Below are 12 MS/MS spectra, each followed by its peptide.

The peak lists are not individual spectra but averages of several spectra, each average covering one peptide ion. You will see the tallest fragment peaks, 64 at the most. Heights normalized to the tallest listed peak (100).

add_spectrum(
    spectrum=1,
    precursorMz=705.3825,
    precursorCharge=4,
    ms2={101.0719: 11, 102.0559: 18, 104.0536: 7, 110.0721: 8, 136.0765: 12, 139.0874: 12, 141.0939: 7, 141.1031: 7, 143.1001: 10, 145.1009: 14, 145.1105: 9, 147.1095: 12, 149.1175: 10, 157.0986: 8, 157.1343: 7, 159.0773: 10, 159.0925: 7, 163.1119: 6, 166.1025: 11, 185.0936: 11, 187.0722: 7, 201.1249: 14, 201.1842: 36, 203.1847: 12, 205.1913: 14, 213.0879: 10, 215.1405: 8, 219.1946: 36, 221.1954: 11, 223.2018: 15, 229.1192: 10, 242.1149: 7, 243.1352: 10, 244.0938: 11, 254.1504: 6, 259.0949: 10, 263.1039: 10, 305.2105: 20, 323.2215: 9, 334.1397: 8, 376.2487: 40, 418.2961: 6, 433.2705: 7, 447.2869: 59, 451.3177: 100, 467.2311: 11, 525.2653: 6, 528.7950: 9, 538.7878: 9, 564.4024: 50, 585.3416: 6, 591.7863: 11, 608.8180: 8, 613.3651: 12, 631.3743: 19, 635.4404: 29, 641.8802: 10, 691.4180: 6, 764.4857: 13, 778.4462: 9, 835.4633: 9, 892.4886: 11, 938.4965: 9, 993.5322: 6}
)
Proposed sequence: [iTRAQ8plex]-AAPSFGGTTGTLQDAFDLEALK[iTRAQ8plex]
Estimated probability: 0.99
Bond coverage: 11 of 21; Protein: Aspartate-semialdehyde dehydrogenase (asd, P0A9Q9); Stretches of unproven order: P3-S4, T9-L18
Peak labels:
  451.3177 y1
  564.4024 y2
  635.4404 y3
  764.4857 y4
  376.2487 b1
  447.2869 b2
  631.3743 b4
  778.4462 b5
  835.4633 b6
  892.4886 b7
  993.5322 b8
  613.3651 b4-H2O
  334.1397 internal-DAF
  101.0719 immonium Q
  102.0559 immonium E
  305.2105 cleaved tag

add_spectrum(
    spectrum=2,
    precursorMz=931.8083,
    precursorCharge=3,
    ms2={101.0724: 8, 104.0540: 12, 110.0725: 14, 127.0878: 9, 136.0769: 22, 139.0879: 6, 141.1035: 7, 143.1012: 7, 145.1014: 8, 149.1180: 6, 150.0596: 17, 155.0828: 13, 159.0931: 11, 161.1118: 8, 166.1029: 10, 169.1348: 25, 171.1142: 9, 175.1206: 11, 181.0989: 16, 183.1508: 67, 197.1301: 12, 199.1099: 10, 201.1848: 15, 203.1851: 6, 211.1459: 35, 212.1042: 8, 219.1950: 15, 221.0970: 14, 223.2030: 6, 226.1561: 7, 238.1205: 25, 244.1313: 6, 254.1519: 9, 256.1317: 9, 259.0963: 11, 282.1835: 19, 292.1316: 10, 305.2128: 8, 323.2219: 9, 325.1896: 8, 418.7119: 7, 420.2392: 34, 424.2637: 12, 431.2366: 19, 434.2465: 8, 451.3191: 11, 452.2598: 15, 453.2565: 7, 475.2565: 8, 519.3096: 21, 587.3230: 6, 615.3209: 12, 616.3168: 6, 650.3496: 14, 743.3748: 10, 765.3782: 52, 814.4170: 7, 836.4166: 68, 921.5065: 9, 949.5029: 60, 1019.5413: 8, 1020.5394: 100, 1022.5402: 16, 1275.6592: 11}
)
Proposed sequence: [iTRAQ8plex]-DVMDALAPTGPVYQAGTLSGNPIAM
Estimated probability: 0.90
Bond coverage: 11 of 24; Protein: Glutamate-1-semialdehyde 2,1-aminomutase (hemL, P23893); Stretches of unproven order: P8-G10, P11-N21, P22-I23
Peak labels:
  150.0596 y1
  221.0970 y2
  431.2366 y4
  420.2392 b1
  519.3096 b2
  650.3496 b3
  765.3782 b4
  836.4166 b5
  949.5029 b6
  1020.5394 b7
  1275.6592 b10
  921.5065 a6
  127.0878 internal-GP-CO
  155.0828 internal-GP
  169.1348 internal-PV-CO
  171.1142 internal-PT-CO
  181.0989 internal-PT-H2O
  183.1508 internal-PI-CO
  197.1301 internal-PV
  199.1099 internal-PT
  211.1459 internal-PI
  212.1042 internal-NP
  238.1205 internal-PTG-H2O
  254.1519 internal-GPV
  256.1317 internal-PTG
  282.1835 internal-LAP
  292.1316 internal-YQ
  325.1896 internal-NPI
  452.2598 internal-PTGPV
  615.3209 internal-PTGPVY
  616.3168 internal-PVYQAG
  101.0724 immonium Q
  104.0540 immonium M
  136.0769 immonium Y
  305.2128 cleaved tag
  453.2565 internal-PTGPV iso1

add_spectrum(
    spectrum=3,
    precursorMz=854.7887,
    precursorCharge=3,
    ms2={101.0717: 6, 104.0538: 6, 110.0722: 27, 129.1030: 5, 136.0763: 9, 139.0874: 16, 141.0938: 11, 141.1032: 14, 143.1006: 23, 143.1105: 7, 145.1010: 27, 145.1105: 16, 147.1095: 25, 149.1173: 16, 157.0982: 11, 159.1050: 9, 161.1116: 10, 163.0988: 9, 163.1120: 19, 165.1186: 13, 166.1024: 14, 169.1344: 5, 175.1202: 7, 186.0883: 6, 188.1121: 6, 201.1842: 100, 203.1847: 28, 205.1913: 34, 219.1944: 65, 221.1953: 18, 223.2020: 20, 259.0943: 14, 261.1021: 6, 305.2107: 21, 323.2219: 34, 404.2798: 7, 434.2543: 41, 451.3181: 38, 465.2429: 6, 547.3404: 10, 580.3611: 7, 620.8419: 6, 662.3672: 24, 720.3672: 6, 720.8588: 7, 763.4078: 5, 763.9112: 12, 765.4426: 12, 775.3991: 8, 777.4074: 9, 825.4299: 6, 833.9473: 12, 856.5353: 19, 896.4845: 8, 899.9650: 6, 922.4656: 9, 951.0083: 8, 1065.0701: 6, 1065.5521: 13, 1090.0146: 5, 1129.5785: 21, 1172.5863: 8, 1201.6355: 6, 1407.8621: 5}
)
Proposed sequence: [iTRAQ8plex]-EIDYTRPTC[Carbamidomethyl]ILMGQEK[iTRAQ8plex]
Estimated probability: 0.99
Bond coverage: 10 of 15; Protein: tRNA (guanosine(18)-2'-O)-methyltransferase (trmH, P0AGJ2); Stretches of unproven order: T5-C9, G13-Q14
Peak labels:
  451.3181 y1
  580.3611 y2
  765.4426 y4
  896.4845 y5
  951.0083 y13(2+)
  434.2543 b1
  547.3404 b2
  662.3672 b3
  825.4299 b4
  720.8588 b9(2+)
  777.4074 b10(2+)
  833.9473 b11(2+)
  1065.5521 b6-NH3
  101.0717 immonium Q
  104.0538 immonium M
  136.0763 immonium Y
  305.2107 cleaved tag

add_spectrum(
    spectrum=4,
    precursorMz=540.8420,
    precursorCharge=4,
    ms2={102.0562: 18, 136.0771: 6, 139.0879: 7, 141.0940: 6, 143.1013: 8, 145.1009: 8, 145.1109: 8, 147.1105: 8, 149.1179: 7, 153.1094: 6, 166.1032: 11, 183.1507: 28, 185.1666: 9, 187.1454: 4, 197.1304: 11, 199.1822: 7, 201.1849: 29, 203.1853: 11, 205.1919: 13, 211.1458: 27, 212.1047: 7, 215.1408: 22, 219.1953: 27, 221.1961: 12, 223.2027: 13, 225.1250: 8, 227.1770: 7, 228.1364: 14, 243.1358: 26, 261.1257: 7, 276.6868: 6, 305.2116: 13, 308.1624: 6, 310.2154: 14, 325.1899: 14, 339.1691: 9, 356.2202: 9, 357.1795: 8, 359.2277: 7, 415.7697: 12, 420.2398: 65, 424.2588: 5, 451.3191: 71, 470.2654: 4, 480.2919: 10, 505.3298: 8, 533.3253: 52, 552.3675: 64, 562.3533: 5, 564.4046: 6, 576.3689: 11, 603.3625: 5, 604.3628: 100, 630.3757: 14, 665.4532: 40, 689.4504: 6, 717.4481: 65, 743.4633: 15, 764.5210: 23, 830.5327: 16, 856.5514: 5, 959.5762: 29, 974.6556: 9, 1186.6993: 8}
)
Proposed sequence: [iTRAQ8plex]-DLALIEINPLVITK[iTRAQ8plex]
Estimated probability: 0.99
Bond coverage: 11 of 13; Protein: Succinate--CoA ligase [ADP-forming] subunit beta (sucC, P0A836); Stretches of unproven order: I7-N8, P9-L10
Peak labels:
  451.3191 y1
  552.3675 y2
  276.6868 y2(2+)
  665.4532 y3
  764.5210 y4
  974.6556 y6
  420.2398 b1
  533.3253 b2
  604.3628 b3
  717.4481 b4
  830.5327 b5
  959.5762 b6
  1186.6993 b8
  505.3298 a2
  576.3689 a3
  689.4504 a4
  183.1507 internal-PL-CO
  187.1454 internal-IT-CO
  197.1304 internal-IT-H2O
  199.1822 internal-LI-CO
  211.1458 internal-PL
  212.1047 internal-NP
  215.1408 internal-IT
  225.1250 internal-IE-H2O
  227.1770 internal-LI
  228.1364 internal-IN
  243.1358 internal-IE
  310.2154 internal-PLV
  325.1899 internal-INP
  339.1691 internal-EIN-H2O
  356.2202 internal-LIE
  357.1795 internal-EIN
  424.2588 internal-NPLV
  470.2654 internal-IEIN
  102.0562 immonium E
  305.2116 cleaved tag

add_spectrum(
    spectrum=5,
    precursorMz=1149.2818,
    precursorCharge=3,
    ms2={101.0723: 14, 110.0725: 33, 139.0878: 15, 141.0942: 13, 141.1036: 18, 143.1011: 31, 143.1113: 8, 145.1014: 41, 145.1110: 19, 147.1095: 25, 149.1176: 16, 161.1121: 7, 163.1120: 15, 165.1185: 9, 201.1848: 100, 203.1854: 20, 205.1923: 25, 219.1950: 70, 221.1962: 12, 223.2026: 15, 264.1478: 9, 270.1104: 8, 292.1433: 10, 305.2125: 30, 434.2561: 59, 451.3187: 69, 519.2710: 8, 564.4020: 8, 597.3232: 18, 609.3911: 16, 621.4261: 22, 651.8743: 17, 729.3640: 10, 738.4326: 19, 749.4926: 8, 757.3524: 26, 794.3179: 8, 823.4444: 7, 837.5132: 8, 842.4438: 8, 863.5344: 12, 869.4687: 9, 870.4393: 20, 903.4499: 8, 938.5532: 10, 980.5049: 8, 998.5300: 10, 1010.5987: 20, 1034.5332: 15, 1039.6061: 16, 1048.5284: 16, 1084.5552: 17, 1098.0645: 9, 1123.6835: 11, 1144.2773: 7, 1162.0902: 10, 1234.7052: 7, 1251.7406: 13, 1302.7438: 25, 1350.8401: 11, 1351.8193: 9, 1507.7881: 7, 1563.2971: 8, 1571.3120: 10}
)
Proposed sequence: [iTRAQ8plex]-EYC[Carbamidomethyl]IK[iTRAQ8plex]PMNC[Carbamidomethyl]PGHVQIFNQGLK[iTRAQ8plex]
Estimated probability: 0.99
Bond coverage: 14 of 20; Protein: Threonine--tRNA ligase (thrS, P0A8M3); Stretches of unproven order: P6-H12
Peak labels:
  451.3187 y1
  564.4020 y2
  621.4261 y3
  749.4926 y4
  863.5344 y5
  1010.5987 y6
  1123.6835 y7
  1251.7406 y8
  434.2561 b1
  597.3232 b2
  757.3524 b3
  870.4393 b4
  1302.7438 b5
  651.8743 b5(2+)
  1048.5284 b12(2+)
  1098.0645 b13(2+)
  1162.0902 b14(2+)
  1234.7052 y8-NH3
  729.3640 a3
  842.4438 a4
  292.1433 internal-PGH
  519.2710 internal-PGHVQ
  101.0723 immonium Q
  110.0725 immonium H
  305.2125 cleaved tag

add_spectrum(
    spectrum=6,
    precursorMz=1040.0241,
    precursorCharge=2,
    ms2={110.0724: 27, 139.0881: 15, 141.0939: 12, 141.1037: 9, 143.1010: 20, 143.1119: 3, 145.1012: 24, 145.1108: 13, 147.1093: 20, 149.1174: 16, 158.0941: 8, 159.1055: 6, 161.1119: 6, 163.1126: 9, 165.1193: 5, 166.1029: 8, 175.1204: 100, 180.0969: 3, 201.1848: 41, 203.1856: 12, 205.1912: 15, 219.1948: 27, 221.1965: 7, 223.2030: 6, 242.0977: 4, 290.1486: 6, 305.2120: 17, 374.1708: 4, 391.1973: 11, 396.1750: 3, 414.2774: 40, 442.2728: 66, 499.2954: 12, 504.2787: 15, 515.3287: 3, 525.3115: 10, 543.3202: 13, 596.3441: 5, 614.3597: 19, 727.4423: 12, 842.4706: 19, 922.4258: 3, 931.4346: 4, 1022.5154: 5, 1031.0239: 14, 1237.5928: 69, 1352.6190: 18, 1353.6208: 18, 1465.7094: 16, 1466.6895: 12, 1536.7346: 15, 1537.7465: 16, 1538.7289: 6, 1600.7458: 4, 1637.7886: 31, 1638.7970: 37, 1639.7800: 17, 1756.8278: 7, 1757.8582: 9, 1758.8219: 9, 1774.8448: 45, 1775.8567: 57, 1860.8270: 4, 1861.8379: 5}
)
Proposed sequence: [iTRAQ8plex]-HTAIDGGTFQNEITDR
Estimated probability: 0.99
Bond coverage: 10 of 15; Protein: Alkyl hydroperoxide reductase subunit F (ahpF, P35340); Stretches of unproven order: G6-T8, F9-E12
Peak labels:
  175.1204 y1
  290.1486 y2
  391.1973 y3
  504.2787 y4
  1022.5154 y8
  1237.5928 y11
  1352.6190 y12
  1465.7094 y13
  1536.7346 y14
  1637.7886 y15
  442.2728 b1
  543.3202 b2
  614.3597 b3
  727.4423 b4
  842.4706 b5
  158.0941 y1-NH3
  374.1708 y3-NH3
  525.3115 b2-H2O
  596.3441 b3-H2O
  414.2774 a1
  515.3287 a2
  1031.0239 parent-H2O(2+)
  110.0724 immonium H
  305.2120 cleaved tag
  1353.6208 y12 iso1
  1466.6895 y13 iso1
  1537.7465 y14 iso1
  1538.7289 y14 iso2
  1638.7970 y15 iso1
  1639.7800 y15 iso2

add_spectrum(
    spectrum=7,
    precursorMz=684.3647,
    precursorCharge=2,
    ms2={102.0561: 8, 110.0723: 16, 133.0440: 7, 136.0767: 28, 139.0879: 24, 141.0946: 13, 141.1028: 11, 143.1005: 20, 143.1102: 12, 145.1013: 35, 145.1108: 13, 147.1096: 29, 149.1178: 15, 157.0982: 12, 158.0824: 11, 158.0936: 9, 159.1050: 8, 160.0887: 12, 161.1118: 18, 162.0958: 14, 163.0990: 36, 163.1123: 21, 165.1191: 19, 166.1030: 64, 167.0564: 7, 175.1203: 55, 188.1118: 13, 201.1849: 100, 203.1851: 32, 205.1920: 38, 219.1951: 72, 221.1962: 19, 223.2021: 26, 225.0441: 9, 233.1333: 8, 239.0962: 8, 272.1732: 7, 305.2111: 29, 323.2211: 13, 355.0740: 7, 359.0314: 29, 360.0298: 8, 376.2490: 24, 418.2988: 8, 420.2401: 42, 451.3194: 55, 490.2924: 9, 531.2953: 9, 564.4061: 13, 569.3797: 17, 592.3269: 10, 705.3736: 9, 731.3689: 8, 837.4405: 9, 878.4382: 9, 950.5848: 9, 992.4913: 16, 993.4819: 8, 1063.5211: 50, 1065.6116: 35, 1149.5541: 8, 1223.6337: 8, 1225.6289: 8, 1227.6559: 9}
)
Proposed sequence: [iTRAQ8plex]-ANFAEQVER
Estimated probability: 0.90
Bond coverage: 5 of 8; Protein: Biotin carboxylase (accC, P24182); Stretches of unproven order: A4-E5, Q6-E8
Peak labels:
  175.1203 y1
  531.2953 y4
  731.3689 y6
  878.4382 y7
  992.4913 y8
  376.2490 b1
  490.2924 b2
  837.4405 b5
  158.0936 y1-NH3
  102.0561 immonium E
  305.2111 cleaved tag
  993.4819 y8 iso1

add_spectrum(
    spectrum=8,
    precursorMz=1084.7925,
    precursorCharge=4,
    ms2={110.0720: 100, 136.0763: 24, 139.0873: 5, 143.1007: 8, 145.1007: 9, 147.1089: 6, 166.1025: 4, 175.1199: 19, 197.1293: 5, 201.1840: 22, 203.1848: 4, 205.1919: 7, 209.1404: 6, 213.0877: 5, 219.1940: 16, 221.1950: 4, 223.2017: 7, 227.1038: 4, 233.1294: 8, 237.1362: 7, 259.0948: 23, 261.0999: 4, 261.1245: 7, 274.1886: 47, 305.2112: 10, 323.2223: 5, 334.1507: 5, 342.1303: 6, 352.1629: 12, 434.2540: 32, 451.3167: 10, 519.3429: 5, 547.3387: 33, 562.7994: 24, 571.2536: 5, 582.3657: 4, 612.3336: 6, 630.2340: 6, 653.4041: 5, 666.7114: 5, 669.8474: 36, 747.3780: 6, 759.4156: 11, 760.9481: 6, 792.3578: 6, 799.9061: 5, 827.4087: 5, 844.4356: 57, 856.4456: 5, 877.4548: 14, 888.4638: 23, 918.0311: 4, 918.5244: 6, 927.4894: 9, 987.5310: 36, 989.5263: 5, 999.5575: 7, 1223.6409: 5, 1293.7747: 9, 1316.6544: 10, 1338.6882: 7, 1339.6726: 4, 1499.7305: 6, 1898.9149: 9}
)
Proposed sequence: [iTRAQ8plex]-EIPDEVHVDPYLC[Carbamidomethyl]TYYYEINNQK[iTRAQ8plex]PPFNDVR
Estimated probability: 0.99
Bond coverage: 15 of 29; Protein: Periplasmic oligopeptide-binding protein OppA (oppA, P23843); Stretches of unproven order: P3-D4, P10-Y11, C13-K23, P25-N27
Peak labels:
  175.1199 y1
  274.1886 y2
  747.3780 y6
  844.4356 y7
  1499.7305 y21(2+)
  434.2540 b1
  547.3387 b2
  759.4156 b4
  888.4638 b5
  987.5310 b6
  562.7994 b7(2+)
  1223.6409 b8
  612.3336 b8(2+)
  1338.6882 b9
  669.8474 b9(2+)
  799.9061 b11(2+)
  856.4456 b12(2+)
  1316.6544 b27(3+)
  827.4087 y7-NH3
  519.3429 a2
  209.1404 internal-VH-CO
  213.0877 internal-PD
  233.1294 internal-PY-CO
  237.1362 internal-VH
  261.1245 internal-PY
  342.1303 internal-PDE
  352.1629 internal-HVD
  571.2536 internal-PPFND
  110.0720 immonium H
  136.0763 immonium Y
  305.2112 cleaved tag
  1339.6726 b9 iso1

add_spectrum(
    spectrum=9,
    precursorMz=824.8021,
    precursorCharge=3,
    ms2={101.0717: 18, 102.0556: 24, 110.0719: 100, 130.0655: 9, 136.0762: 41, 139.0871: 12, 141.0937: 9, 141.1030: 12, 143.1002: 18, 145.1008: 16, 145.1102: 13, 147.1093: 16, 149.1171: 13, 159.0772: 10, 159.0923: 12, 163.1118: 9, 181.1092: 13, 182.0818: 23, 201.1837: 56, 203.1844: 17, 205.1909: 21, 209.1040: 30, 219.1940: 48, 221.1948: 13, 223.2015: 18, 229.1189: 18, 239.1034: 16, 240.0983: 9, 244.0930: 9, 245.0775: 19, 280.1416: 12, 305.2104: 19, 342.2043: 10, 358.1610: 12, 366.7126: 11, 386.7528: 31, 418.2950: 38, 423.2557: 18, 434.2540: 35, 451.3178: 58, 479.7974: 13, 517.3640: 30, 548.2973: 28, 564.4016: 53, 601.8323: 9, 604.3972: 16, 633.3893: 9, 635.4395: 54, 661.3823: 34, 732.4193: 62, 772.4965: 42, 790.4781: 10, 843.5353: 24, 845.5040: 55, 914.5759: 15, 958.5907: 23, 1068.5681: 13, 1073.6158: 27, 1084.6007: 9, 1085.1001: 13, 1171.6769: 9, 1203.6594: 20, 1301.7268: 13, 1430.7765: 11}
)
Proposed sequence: [iTRAQ8plex]-ENLALLDEVEQAAHALK[iTRAQ8plex]
Estimated probability: 0.99
Bond coverage: 15 of 16; Protein: UPF0231 protein YacL (yacL, P0A8E5); Stretches of unproven order: E8-V9
Peak labels:
  451.3178 y1
  564.4016 y2
  635.4395 y3
  772.4965 y4
  386.7528 y4(2+)
  843.5353 y5
  914.5759 y6
  1171.6769 y8
  434.2540 b1
  548.2973 b2
  661.3823 b3
  732.4193 b4
  845.5040 b5
  958.5907 b6
  1073.6158 b7
  1301.7268 b9
  1430.7765 b10
  633.3893 a3
  181.1092 internal-AH-CO
  209.1040 internal-AH
  229.1189 internal-LD
  245.0775 internal-DE
  280.1416 internal-AAH
  342.2043 internal-LLD
  358.1610 internal-LDE
  101.0717 immonium Q
  102.0556 immonium E
  110.0719 immonium H
  305.2104 cleaved tag

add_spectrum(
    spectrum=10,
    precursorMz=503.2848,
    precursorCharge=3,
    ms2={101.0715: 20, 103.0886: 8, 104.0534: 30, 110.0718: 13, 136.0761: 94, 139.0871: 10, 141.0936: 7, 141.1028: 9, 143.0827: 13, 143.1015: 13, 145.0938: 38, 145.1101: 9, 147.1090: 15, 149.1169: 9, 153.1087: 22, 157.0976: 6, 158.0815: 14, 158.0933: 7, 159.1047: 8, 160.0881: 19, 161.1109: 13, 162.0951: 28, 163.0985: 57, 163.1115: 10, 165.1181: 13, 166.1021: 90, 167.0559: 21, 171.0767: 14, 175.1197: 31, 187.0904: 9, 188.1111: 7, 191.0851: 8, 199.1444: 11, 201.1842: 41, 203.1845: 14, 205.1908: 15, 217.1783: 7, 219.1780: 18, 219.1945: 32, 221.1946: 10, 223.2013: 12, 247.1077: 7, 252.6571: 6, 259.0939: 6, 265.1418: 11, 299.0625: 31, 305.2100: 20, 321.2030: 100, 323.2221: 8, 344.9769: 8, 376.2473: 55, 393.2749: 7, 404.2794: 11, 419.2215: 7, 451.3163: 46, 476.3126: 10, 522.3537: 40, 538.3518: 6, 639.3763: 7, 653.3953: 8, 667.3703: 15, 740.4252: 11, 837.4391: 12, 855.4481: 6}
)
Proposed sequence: [iTRAQ8plex]-AQYTSMAK[iTRAQ8plex]
Estimated probability: 0.99
Bond coverage: 6 of 7; Protein: Membrane protein insertase YidC (yidC, P25714); Stretches of unproven order: Q2-Y3
Peak labels:
  451.3163 y1
  522.3537 y2
  653.3953 y3
  740.4252 y4
  376.2473 b1
  667.3703 b3
  855.4481 b5
  837.4391 b5-H2O
  476.3126 a2
  639.3763 a3
  101.0715 immonium Q
  104.0534 immonium M
  136.0761 immonium Y
  305.2100 cleaved tag

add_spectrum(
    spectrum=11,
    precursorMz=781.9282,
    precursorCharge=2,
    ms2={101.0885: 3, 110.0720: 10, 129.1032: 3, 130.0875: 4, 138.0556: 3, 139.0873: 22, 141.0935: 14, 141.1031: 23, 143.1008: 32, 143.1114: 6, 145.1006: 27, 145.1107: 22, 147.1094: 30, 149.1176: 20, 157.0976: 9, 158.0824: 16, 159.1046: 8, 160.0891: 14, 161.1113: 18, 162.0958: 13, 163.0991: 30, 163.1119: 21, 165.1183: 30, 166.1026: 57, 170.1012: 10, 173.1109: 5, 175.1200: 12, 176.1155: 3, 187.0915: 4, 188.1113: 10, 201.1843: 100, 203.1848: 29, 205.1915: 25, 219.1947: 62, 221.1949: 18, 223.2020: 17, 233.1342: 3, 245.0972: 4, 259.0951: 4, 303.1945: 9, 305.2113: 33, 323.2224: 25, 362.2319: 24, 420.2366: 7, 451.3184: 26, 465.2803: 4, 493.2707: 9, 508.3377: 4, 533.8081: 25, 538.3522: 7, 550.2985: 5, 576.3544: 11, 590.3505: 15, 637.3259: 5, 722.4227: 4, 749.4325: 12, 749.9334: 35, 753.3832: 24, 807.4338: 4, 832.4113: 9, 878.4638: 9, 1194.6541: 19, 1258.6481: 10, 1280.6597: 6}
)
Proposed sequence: [iTRAQ8plex]-GMGSLGAM[Oxidation]SK[iTRAQ8plex]
Estimated probability: 0.90
Bond coverage: 8 of 9; Protein: Inosine-5'-monophosphate dehydrogenase (guaB, P0ADG7); Stretches of unproven order: L5-G6
Peak labels:
  451.3184 y1
  538.3522 y2
  362.2319 b1
  493.2707 b2
  550.2985 b3
  637.3259 b4
  807.4338 b6
  878.4638 b7
  465.2803 a2
  749.9334 parent-CH4SO(2+)
  305.2113 cleaved tag

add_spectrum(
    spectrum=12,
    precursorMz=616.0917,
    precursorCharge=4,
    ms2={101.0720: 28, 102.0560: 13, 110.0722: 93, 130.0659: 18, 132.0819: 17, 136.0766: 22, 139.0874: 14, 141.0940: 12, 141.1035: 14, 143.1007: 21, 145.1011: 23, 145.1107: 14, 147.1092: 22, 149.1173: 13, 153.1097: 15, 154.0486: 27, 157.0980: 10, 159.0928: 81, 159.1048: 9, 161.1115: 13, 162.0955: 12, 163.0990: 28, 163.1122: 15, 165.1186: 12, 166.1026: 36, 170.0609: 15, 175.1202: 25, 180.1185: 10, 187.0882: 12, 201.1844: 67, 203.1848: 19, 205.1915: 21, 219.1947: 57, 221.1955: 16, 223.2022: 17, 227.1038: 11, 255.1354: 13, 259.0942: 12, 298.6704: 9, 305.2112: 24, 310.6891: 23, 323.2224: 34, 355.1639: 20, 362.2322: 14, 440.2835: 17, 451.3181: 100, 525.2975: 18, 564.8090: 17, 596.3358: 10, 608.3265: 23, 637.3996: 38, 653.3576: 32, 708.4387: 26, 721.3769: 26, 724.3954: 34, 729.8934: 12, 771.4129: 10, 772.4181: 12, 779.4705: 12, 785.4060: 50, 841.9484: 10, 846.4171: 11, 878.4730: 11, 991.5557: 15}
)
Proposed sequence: [iTRAQ8plex]-GYAGAPGIHSPEQIAAWK[iTRAQ8plex]
Estimated probability: 0.99
Bond coverage: 15 of 17; Protein: N-ethylmaleimide reductase (nemA, P77258); Stretches of unproven order: P6-G7, P11-E12
Peak labels:
  451.3181 y1
  637.3996 y2
  708.4387 y3
  779.4705 y4
  362.2322 b1
  525.2975 b2
  596.3358 b3
  653.3576 b4
  724.3954 b5
  878.4730 b7
  991.5557 b8
  564.8090 b9(2+)
  608.3265 b10(2+)
  721.3769 b12(2+)
  785.4060 b13(2+)
  841.9484 b14(2+)
  310.6891 y2-NH3(2+)
  227.1038 internal-PE
  355.1639 internal-PEQ
  101.0720 immonium Q
  102.0560 immonium E
  110.0722 immonium H
  136.0766 immonium Y
  159.0928 immonium W
  305.2112 cleaved tag

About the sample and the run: The biological material was derived from Escherichia coli. Fragmentation by HCD.